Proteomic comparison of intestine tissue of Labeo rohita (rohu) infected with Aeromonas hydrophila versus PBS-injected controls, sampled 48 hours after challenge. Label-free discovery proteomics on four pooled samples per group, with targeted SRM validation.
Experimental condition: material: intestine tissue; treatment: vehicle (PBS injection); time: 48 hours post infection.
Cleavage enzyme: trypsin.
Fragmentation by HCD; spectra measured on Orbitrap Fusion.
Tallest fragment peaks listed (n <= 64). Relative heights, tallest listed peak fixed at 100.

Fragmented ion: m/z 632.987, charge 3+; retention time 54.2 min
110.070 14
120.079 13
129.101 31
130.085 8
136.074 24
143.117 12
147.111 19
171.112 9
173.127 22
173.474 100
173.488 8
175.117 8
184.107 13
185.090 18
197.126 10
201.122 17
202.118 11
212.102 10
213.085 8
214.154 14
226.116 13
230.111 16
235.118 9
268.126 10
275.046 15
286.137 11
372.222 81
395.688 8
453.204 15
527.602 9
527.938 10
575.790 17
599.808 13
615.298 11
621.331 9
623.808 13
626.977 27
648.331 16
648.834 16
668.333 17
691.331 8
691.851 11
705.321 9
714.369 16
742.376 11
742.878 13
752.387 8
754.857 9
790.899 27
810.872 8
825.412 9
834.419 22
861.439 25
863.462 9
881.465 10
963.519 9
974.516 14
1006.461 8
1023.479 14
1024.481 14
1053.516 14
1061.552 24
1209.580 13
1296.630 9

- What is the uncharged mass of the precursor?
  From (m/z − 1.00728) × 3 we get 1895.939 Da.

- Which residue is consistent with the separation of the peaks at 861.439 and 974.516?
  The spacing of 113.077 matches leucine or isoleucine (L/I), whose residue mass is 113.084.

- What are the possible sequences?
  QTSPTSPHSLFENVPGAK (very high)

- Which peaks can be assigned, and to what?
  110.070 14 imm. H
120.079 13 imm. F
129.101 31 y1-H2O
130.085 8 y1-NH3
136.074 24 ?
143.117 12 ?
147.111 19 y1
171.112 9 ?
173.127 22 ?
173.474 100 ?
173.488 8 ?
175.117 8 ?
184.107 13 ?
185.090 18 internal SP
197.126 10 internal VP
201.122 17 y2-NH3
202.118 11 a2
212.102 10 b2-H2O
213.085 8 b2-NH3
214.154 14 ?
226.116 13 internal PGA
230.111 16 b2
235.118 9 internal PH
268.126 10 internal TSP-H2O
275.046 15 ?
286.137 11 internal TSP
372.222 81 y4
395.688 8 ?
453.204 15 b9-H2O^2
527.602 9 y15^3
527.938 10 y15^3 iso1
575.790 17 ?
599.808 13 y11^2
615.298 11 ?
621.331 9 ?
623.808 13 ?
626.977 27 parent-H2O^3
648.331 16 y12^2
648.834 16 y12^2 iso1
668.333 17 ?
691.331 8 ?
691.851 11 y13^2
705.321 9 b13-NH3^2
714.369 16 y7
742.376 11 y14^2
742.878 13 y14^2 iso1
752.387 8 ?
754.857 9 b14-NH3^2
790.899 27 y15^2
810.872 8 ?
825.412 9 y16-H2O^2
834.419 22 y16^2
861.439 25 y8
863.462 9 ?
881.465 10 ?
963.519 9 ?
974.516 14 y9
1006.461 8 ?
1023.479 14 ?
1024.481 14 ?
1053.516 14 ?
1061.552 24 y10
1209.580 13 ?
1296.630 9 ?